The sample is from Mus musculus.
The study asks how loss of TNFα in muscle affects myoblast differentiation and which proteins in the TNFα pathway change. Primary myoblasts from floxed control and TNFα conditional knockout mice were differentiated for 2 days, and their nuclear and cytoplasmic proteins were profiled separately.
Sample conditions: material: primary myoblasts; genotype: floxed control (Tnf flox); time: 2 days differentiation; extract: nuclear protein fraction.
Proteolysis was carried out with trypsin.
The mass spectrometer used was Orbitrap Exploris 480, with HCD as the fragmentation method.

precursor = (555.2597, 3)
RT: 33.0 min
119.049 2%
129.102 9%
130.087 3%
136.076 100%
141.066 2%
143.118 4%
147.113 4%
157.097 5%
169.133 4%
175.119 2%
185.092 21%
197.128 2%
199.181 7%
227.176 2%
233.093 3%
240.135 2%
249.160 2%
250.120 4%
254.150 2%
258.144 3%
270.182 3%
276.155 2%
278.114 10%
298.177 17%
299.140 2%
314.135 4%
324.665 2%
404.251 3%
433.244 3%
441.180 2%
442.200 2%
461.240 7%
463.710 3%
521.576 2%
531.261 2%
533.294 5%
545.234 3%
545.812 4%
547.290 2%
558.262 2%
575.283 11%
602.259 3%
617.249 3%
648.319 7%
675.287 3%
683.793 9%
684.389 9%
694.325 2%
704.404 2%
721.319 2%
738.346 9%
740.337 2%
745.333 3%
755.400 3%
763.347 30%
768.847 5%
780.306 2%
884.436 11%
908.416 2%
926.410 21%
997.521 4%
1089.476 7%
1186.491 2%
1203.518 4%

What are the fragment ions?
y1: 147.113
y2: 276.155
y3: 404.251
y4: 533.294
y5: 648.319
y5^2: 324.665
y6: 763.347
y7: 926.410
y7^2: 463.710
y8: 1089.476
y9: 1203.518
y9^2: 602.259
y10^2: 683.793
y11^2: 740.337
y12^2: 768.847
b2: 185.092
b3: 298.177
b4: 461.240
b5: 575.283
b6: 738.346
y1-H2O: 129.102
y1-NH3: 130.087
y2-H2O: 258.144
y6-H2O: 745.333
y9-NH3: 1186.491
y10-NH3^2: 675.287
b5-NH3: 558.262
b6-NH3: 721.319
a2: 157.097
a3: 270.182
a4: 433.244
a5: 547.290
internal YN-CO: 250.120
internal YN: 278.114
internal YNY: 441.180
imm Y: 136.076

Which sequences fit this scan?
(+26)-TGLYNYYDDEKEK - 0.85

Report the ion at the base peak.
The peak at m/z 136.076 belongs to imm Y, i.e. the immonium ion of tyrosine.

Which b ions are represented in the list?
b2, b3, b4, b5 and b6.

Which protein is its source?
Serpin H1 (Serpinh1, P19324), residues 239 to 251.

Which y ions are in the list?
y1, y2, y3, y4, y5, y6, y7, y8, y9, y10, y11 and y12.